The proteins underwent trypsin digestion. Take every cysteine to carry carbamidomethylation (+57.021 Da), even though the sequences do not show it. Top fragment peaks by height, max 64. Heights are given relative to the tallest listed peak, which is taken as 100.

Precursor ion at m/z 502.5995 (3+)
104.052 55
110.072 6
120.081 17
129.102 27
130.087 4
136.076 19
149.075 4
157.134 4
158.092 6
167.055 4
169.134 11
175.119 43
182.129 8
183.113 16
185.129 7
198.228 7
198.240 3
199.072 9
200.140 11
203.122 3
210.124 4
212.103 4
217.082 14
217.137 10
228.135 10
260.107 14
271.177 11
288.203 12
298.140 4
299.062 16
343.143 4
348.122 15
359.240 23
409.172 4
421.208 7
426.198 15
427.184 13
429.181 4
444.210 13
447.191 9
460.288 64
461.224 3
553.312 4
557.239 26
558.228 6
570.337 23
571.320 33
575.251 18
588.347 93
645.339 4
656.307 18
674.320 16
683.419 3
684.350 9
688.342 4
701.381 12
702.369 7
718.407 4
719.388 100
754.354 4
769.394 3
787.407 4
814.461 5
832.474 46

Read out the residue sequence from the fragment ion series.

Taking the precursor at m/z 502.5995 with its charge of 3+, we get a neutral mass of 1504.777 Da.

The y series goes from the C-terminus, and its starting value is water plus a proton (19.018):
y1 175.119: +156.101 = R
y2 288.203: +113.084 = L/I
y3 359.240: +71.037 = A
y4 460.288: +101.048 = T
y5 588.347: +128.059 = Q
y6 719.388: +131.041 = M
y7 832.474: +113.086 = L/I
From the last y ion up to MH+: 673.31 = a stretch that the mass alone does not identify

For the b series, read from the N-terminus and start from a proton (1.007):
b2 228.135: +227.128 = maybe A + R, or L/I + N, or Q + V; order not shown
b4 444.210: +216.075 = maybe D + T, or E + S; order not shown
b5 575.251: +131.041 = M
b6 674.320: +99.069 = V
b7 787.407: +113.087 = L/I

These steps get as far as <227.128><216.075>MVLMQTALR, leaving the gaps open. I and L are not distinguished.

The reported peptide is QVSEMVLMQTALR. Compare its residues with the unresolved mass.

QV weighs 227.127, for the gap of 227.128.
SE weighs 216.075, for the gap of 216.075.
Its calculated mass is 1504.774 Da, and the precursor gives 1504.777.

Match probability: 0.99
Marked peaks:
* 175.119 = y(1)
* 288.203 = y(2)
* 359.240 = y(3)
* 460.288 = y(4)
* 588.347 = y(5)
* 719.388 = y(6)
* 832.474 = y(7)
* 228.135 = b(2)
* 444.210 = b(4)
* 575.251 = b(5)
* 674.320 = b(6)
* 787.407 = b(7)
* 158.092 = y(1)-NH3
* 271.177 = y(2)-NH3
* 570.337 = y(5)-H2O
* 571.320 = y(5)-NH3
* 701.381 = y(6)-H2O
* 702.369 = y(6)-NH3
* 814.461 = y(7)-H2O
* 210.124 = b(2)-H2O
* 298.140 = b(3)-NH3
* 426.198 = b(4)-H2O
* 427.184 = b(4)-NH3
* 557.239 = b(5)-H2O
* 558.228 = b(5)-NH3
* 656.307 = b(6)-H2O
* 769.394 = b(7)-H2O
* 200.140 = a(2)
* 157.134 = int. AL-CO
* 185.129 = int. AL
* 199.072 = int. SE-H2O
* 217.082 = int. SE
* 260.107 = int. MQ
* 348.122 = int. SEM
* 447.191 = int. VSEM
* 104.052 = immonium M